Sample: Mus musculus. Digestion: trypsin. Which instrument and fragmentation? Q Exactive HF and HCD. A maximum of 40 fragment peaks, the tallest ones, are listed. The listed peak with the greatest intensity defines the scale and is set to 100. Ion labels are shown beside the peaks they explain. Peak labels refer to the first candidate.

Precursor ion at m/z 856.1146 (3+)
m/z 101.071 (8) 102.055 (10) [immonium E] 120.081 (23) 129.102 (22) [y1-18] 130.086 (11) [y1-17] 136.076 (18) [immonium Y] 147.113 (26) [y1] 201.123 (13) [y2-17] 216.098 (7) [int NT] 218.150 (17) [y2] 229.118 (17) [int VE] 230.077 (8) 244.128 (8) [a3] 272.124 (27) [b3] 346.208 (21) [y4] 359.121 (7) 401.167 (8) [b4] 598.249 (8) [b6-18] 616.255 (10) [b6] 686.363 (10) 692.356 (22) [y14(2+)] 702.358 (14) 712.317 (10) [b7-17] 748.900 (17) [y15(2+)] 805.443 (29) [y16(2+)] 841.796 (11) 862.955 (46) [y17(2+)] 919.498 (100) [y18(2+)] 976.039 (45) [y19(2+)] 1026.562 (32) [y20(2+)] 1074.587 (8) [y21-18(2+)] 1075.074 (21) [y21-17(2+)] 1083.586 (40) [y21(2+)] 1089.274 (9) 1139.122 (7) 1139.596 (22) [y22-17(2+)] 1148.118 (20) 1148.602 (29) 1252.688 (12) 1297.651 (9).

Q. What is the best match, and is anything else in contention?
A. {"GDVENTILDILGGLRSTCTYVGAAK": "99%"}

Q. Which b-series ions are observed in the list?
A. b3, b4 and b6.